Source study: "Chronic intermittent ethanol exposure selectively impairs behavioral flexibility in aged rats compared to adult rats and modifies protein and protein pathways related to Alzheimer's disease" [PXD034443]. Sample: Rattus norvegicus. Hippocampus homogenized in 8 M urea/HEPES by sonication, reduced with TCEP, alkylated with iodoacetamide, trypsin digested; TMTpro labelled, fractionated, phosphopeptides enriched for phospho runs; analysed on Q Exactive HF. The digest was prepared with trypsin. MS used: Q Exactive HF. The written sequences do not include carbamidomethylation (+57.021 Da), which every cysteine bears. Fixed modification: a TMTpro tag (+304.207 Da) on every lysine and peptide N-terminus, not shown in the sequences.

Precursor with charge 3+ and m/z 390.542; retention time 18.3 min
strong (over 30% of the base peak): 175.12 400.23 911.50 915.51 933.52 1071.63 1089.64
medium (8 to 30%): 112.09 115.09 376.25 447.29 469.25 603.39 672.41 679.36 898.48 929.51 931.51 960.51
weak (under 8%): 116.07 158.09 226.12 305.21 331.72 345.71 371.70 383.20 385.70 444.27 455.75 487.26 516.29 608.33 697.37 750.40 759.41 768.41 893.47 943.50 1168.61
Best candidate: AARS[+79.9663]PQR
Match confidence: 99%
PTMs: phosphorylation on S4 | Theoretical neutral mass: 1168.6039 Da | Protein match: Centriole, cilia and spindle-associated protein (Ccsap, A0ABK0LGN9) | Organism: Rattus norvegicus | Neutral mass: 1168.604 Da | Order not shown by the fragments: P5-Q6
What each peak is:
112.09,Imm-R-NH3
158.09,y(1)-NH3
175.12,y(1)
305.21,tag ion
376.25,b(1)
383.20,y(3)-NH3
385.70,b(4)^2
400.23,y(3)
447.29,b(2)
469.25,y(4)-H3PO4
603.39,b(3)
672.41,b(4)-H3PO4